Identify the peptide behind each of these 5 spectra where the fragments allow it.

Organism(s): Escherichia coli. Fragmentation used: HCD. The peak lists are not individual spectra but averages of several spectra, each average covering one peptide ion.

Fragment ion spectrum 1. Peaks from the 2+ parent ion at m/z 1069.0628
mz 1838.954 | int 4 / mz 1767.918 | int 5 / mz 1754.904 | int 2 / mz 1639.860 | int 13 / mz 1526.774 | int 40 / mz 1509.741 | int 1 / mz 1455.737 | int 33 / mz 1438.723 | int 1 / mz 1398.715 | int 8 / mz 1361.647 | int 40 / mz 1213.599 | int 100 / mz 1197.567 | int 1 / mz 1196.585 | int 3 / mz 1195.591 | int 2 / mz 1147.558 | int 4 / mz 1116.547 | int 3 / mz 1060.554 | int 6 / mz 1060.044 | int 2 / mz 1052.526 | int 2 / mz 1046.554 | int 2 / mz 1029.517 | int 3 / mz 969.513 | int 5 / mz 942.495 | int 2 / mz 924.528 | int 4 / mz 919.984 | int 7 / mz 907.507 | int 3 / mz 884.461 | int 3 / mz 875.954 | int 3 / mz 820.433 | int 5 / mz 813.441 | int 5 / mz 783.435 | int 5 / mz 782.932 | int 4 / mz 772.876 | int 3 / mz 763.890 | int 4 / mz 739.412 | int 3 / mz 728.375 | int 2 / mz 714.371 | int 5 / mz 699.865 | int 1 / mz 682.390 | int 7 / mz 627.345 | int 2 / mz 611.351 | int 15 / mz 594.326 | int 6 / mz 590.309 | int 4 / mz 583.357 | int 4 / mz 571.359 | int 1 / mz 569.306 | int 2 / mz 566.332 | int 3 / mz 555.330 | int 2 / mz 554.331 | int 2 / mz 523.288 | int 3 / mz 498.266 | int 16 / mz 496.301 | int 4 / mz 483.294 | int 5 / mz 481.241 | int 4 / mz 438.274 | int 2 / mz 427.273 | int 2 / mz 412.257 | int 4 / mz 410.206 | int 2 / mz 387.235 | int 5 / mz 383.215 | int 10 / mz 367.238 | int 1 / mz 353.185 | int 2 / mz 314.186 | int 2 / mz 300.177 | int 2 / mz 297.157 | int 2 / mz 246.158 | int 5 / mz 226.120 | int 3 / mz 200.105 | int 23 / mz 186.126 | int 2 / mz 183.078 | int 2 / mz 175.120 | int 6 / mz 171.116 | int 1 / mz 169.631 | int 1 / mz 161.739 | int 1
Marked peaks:
y13: 1398.715
y13^2+: 699.865
y14 +G: 1455.737
y14^2+: 728.375
y15 +A: 1526.774
y15^2+: 763.890
y16 +I: 1639.860
y16^2+: 820.433
y17 +Q: 1767.918
y17^2+: 884.461
y18 +A: 1838.954
y18^2+: 919.984
y19^2+ +V: 969.513
b2 +AQ: 200.105
b5 +VAQ: 498.266
b6 +I: 611.351
b7 +A: 682.390
b8 +G: 739.412
y14-NH3: 1438.723
y15-NH3: 1509.741
y17-NH3^2+: 875.954
b2-NH3: 183.078
b4-NH3: 353.185
b5-NH3: 481.241
b6-NH3: 594.326
a6: 583.357
precursor-NH3^2+: 1060.554
internal VA: 171.116
internal GK: 186.126
internal VAQI: 412.257
Putative peptide: AQVAQIAGKPSSEVSMIHARG
Estimated probability: 90%
Alternatives: none

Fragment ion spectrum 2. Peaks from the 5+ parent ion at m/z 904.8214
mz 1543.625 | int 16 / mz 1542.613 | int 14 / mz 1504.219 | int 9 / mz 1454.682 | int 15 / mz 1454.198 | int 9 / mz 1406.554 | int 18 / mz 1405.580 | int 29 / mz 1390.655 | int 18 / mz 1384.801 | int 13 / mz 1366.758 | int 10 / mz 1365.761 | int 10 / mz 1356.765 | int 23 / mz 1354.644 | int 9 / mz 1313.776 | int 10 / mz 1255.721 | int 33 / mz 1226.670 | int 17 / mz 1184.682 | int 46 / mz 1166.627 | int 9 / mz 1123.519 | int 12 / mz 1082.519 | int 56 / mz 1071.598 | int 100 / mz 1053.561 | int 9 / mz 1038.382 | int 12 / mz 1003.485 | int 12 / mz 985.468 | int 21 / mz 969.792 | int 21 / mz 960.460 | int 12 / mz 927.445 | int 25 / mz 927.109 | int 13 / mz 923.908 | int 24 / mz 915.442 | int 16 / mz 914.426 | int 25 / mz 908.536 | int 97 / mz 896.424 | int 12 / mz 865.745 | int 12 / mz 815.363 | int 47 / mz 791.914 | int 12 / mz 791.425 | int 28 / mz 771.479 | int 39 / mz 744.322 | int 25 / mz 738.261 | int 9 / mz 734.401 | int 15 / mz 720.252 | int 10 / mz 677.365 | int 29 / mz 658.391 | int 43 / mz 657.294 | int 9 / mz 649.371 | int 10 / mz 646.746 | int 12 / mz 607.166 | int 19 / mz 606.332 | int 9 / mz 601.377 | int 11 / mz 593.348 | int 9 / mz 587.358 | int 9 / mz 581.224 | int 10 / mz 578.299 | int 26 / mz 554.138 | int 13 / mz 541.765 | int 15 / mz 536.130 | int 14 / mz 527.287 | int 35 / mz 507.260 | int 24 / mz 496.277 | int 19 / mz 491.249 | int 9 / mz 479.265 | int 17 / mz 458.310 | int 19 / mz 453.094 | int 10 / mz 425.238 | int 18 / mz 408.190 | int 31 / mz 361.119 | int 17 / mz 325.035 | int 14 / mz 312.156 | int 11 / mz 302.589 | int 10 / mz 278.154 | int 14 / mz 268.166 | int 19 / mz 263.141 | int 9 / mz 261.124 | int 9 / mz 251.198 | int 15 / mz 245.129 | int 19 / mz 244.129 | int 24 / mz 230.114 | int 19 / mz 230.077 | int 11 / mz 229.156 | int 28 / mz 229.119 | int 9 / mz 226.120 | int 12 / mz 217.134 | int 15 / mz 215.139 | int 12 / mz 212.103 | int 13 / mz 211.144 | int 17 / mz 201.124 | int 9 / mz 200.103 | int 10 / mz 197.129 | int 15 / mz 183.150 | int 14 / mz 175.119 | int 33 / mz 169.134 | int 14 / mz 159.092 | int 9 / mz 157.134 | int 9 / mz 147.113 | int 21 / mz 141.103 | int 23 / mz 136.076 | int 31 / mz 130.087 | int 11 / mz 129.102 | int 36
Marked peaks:
y1 +K: 147.113
y2 +M: 278.154
y5 +TDY: 657.294
y6 +S: 744.322
y7 +A: 815.363
y7^2+: 408.190
y8 +V: 914.426
y9 +A: 985.468
y10 +P: 1082.519
y10^2+: 541.765
b9^2+: 581.224
b10^2+ +M: 646.746
b11 +L: 1405.580
b12 +H: 1542.613
b21^3+: 865.745
b22^2+ +I: 1354.644
b23^3+ +A: 927.109
b24^2+ +Q: 1454.198
b24^3+: 969.792
y1-H2O: 129.102
y1-NH3: 130.087
y2-NH3: 261.124
y8-H2O: 896.424
internal PAV: 268.166
internal PAVAST: 527.287
immonium Y: 136.076
immonium W: 159.092
y8 isotope: 915.442
b23^3+ isotope: 927.445
b24^2+ isotope: 1454.682
b12 isotope: 1543.625
Putative peptide: DGQDC[Carbamidomethyl]ERWNMLHPLETPRVPYIAQVMN[Deamidated]DAPAVASTDYMK
Estimated probability: 80%
Alternatives: DGQDC[Carbamidomethyl]ERWN[Deamidated]MLHPLETPRVPYIAQVMNDAPAVASTDYMK (10%)
The fragments leave the site open.

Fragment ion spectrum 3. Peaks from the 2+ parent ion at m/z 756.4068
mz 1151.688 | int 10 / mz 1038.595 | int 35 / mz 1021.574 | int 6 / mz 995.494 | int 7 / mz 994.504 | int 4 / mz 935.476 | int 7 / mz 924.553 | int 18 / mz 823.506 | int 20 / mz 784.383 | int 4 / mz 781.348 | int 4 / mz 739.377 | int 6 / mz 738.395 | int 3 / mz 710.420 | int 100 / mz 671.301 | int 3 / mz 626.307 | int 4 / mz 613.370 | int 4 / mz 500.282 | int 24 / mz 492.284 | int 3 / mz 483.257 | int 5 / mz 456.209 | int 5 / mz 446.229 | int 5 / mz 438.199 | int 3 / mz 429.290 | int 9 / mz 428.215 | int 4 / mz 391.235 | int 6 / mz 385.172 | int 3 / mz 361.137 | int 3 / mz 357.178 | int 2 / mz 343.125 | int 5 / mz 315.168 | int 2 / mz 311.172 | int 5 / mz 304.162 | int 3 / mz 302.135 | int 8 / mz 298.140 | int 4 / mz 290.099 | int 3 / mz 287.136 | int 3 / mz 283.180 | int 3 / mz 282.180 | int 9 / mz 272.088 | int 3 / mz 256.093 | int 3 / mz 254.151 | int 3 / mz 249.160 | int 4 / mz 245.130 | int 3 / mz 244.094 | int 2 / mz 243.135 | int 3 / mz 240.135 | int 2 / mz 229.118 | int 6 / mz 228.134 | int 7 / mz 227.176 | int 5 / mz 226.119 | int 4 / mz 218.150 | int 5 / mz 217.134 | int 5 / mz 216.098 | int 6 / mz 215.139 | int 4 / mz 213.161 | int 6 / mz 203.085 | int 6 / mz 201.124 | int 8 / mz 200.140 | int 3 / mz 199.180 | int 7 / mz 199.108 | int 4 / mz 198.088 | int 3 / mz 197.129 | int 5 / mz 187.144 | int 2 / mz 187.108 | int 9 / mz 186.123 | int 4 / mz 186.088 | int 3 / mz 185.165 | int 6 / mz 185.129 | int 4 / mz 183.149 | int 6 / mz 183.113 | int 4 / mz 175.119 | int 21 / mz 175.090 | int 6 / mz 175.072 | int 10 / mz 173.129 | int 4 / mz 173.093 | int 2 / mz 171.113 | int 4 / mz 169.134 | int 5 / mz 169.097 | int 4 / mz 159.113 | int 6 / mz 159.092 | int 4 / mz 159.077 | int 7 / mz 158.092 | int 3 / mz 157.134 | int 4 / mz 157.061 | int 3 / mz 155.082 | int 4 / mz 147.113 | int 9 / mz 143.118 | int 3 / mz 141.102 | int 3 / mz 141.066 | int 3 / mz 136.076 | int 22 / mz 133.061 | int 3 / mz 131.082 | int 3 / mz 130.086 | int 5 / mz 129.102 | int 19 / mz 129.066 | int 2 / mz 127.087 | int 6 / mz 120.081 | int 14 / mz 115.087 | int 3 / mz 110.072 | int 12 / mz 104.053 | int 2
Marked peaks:
y1 +R: 175.119
y2 +E: 304.162
y4 +PV: 500.282
y5 +L: 613.370
y6 +P: 710.420
y7 +L: 823.506
y8 +T: 924.553
y9 +N: 1038.595
y10 +I: 1151.688
b2 +AS: 159.077
b4 +N[Deamidated]S: 361.137
y1-NH3: 158.092
y2-NH3: 287.136
y4-NH3: 483.257
y9-NH3: 1021.574
b2-H2O: 141.066
b3-H2O: 256.093
b4-H2O: 343.125
b5-H2O: 456.209
b7-H2O: 671.301
b8-H2O: 784.383
a2: 131.082
internal PV-CO: 169.134
internal SI-CO: 173.129
internal SI-H2O: 183.113
internal TL-CO: 187.144
internal PV: 197.129
internal NT-H2O: 198.088
internal IN-CO: 200.140
internal SI: 201.124
internal TL: 215.139
internal NT: 216.098
internal IN: 228.134
internal VE: 229.118
internal SN[Deamidated]S-H2O: 272.088
internal SN[Deamidated]S: 290.099
internal SIN: 315.168
Putative peptide: ASN[Deamidated]SINTLPLPVER
Estimated probability: 99%
Alternatives: none

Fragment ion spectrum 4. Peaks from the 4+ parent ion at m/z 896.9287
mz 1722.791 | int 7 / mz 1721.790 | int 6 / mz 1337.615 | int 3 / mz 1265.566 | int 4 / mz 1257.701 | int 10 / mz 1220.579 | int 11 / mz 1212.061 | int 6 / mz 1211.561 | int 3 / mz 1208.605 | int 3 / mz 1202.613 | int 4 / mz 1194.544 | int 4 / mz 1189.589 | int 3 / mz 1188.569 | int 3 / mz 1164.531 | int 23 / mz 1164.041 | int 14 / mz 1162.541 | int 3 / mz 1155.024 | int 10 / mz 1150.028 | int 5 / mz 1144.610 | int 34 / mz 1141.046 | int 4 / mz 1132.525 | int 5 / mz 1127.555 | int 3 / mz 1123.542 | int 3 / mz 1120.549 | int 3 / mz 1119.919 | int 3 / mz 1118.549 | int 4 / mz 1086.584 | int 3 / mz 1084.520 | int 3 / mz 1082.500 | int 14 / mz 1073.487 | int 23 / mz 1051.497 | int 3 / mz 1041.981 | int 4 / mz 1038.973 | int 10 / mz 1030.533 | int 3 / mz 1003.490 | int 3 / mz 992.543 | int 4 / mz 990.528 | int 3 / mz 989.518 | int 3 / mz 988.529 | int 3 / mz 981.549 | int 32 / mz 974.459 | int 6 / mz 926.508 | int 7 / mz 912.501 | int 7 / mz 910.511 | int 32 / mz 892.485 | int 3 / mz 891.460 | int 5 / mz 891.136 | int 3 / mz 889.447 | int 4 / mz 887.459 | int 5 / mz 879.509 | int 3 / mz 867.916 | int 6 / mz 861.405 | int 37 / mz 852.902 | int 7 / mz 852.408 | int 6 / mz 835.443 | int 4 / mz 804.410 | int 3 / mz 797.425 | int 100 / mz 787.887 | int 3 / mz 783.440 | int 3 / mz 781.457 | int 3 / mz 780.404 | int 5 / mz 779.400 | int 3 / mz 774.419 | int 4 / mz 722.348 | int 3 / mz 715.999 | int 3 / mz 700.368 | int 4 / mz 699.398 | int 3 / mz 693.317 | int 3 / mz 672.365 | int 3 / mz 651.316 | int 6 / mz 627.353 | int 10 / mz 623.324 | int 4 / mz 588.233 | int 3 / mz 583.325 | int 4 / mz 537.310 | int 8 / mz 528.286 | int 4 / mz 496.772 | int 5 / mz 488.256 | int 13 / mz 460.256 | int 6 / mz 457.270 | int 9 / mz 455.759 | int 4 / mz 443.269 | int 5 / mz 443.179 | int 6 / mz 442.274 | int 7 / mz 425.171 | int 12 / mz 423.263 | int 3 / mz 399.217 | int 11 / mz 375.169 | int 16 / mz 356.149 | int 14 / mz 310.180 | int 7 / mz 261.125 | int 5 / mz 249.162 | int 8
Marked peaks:
y2 +YK: 310.180
y3 +L: 423.263
y4 +N: 537.310
y5 +Y: 700.368
y6 +P: 797.425
y6^2+: 399.217
y7 +L: 910.511
y7^2+: 455.759
y8 +A: 981.549
y9 +Y: 1144.610
y10 +L: 1257.701
y18^2+: 1120.549
b5: 528.286
b6 +V: 627.353
b7 +F: 774.419
b8 +D: 889.447
b11 +TAF: 1208.605
b15: 1722.791
b18^3+ +PEE: 693.317
b20^2+ +SY: 1164.531
y6-NH3: 780.404
b15-H2O^2+: 852.902
b21-H2O^2+: 1212.061
internal PY: 261.125
internal PEE: 356.149
internal PYN: 375.169
internal PEES: 443.179
internal LPYN: 488.256
internal PYNLY: 651.316
Putative peptide: DKNVAVFDTAFHQ[Deamidated]TM[Oxidation]PEESYLYALPYNLYK
Estimated probability: 99%
Alternatives: none

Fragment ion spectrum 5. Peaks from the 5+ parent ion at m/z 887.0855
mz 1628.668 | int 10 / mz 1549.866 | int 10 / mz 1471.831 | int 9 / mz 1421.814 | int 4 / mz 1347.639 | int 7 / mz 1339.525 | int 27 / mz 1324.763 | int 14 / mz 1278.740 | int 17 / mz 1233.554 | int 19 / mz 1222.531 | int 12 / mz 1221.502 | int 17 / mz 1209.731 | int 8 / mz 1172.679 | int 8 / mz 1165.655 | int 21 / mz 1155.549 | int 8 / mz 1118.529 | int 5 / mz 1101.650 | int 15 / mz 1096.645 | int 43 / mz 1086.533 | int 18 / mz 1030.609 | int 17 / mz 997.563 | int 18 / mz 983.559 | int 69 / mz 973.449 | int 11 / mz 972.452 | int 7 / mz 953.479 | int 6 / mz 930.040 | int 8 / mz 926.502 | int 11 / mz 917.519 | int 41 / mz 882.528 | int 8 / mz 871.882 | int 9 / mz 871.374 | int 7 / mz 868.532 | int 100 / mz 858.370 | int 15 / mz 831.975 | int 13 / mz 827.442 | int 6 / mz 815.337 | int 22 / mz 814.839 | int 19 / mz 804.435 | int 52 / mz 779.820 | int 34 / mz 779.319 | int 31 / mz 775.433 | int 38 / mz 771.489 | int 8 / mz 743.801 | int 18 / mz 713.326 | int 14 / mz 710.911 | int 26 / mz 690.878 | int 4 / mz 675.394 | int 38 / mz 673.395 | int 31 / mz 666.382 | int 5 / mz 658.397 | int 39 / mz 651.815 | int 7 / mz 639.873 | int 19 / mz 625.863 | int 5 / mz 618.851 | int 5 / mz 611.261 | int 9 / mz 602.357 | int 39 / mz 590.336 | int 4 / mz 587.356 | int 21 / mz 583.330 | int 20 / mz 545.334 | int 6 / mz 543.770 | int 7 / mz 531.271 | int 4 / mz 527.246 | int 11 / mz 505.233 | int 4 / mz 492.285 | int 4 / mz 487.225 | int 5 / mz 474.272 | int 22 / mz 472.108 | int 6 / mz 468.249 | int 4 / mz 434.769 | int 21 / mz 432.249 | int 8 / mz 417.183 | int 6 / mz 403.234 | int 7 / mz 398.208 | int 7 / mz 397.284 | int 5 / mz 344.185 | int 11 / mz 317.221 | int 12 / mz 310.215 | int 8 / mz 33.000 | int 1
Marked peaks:
y3 +EVR: 403.234
y4 +A: 474.272
y5 +I: 587.356
y6 +A: 658.397
y8 +PI: 868.532
y8^2+: 434.769
y9 +D: 983.559
y9^2+: 492.285
y10 +I: 1096.645
y11 +I: 1209.731
y12 +D: 1324.763
y13 +F: 1471.831
b4: 397.284
b8: 882.528
b9 +D: 997.563
b11 +PA: 1165.655
b11^2+: 583.330
b12 +L: 1278.740
b12^2+: 639.873
b13^2+ +A: 675.394
b14^2+ +A: 710.911
b15 +E: 1549.866
b15^2+: 775.433
b16^2+ +I: 831.975
b13-H2O^2+: 666.382
b18-H2O^2+: 930.040
internal PSVN: 398.208
internal ELFD: 505.233
internal PSVNE: 527.246
Putative peptide: AVLLDEKIDPALAAEILTLPSVNEMAELFDIIDPIAIAEVR
Estimated probability: 99%
Alternatives: none